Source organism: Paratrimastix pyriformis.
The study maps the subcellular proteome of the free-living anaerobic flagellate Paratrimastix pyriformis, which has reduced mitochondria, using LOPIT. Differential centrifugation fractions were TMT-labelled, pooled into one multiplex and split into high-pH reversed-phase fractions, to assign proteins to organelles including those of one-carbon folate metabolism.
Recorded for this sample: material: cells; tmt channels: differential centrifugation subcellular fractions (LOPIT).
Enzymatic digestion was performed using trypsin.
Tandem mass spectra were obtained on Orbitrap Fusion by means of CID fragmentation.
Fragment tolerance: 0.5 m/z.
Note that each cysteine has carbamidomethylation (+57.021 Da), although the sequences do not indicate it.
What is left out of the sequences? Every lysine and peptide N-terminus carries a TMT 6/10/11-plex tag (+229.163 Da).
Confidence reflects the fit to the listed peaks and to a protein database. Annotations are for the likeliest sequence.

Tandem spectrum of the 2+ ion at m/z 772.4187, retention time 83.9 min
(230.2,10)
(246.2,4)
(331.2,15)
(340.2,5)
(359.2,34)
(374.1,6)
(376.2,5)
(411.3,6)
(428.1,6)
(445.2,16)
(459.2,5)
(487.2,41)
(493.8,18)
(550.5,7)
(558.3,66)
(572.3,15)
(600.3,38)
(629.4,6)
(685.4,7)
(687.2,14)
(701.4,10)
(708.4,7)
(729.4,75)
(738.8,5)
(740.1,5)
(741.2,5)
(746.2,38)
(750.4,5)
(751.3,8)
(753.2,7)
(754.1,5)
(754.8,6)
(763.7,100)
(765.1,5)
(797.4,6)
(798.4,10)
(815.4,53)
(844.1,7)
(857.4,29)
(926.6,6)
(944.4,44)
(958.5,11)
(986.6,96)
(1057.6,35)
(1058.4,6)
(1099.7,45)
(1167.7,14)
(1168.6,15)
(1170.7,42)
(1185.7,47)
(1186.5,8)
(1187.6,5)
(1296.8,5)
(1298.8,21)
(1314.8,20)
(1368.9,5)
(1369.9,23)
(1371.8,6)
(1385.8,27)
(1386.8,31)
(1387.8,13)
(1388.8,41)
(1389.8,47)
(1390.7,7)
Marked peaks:
ion	m/z
y2+ +AR	246.2
y3+ +Q	374.1
y4+ +A	445.2
y5+ +L	558.3
y6+ +E	687.2
y7+ +Q	815.4
y8+ +E	944.4
y9+ +L	1057.6
y10+ +Q	1185.7
b1+ +E	359.2
b2+ +Q	487.2
b3+ +L	600.3
b4+ +E	729.4
b5+ +Q	857.4
b6+ +E	986.6
b7+ +L	1099.7
b8+ +A	1170.7
b9+ +Q	1298.8
b10+ +A	1369.9
y4-NH3+	428.1
y7-H2O+	797.4
y7-NH3+	798.4
y8-H2O+	926.6
y10-H2O+	1167.7
y10-NH3+	1168.6
a1+	331.2
a2+	459.2
a3+	572.3
a4+	701.4
a6+	958.5
prec-H2O++	763.7
y9+ isotope	1058.4
y10+ isotope	1186.5
Candidates, best first:
#1 EQLEQELAQAR, 99%
Modifications: only the fixed ones
Chemical formula: C62[13C]4H111N18[15N]O23
Precursor mass error: +1.5 ppm
Explained intensity: 72%
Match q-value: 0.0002
Taxon: Paratrimastix pyriformis
Precursor neutral mass: 1542.823 Da
Stretches of unproven order: none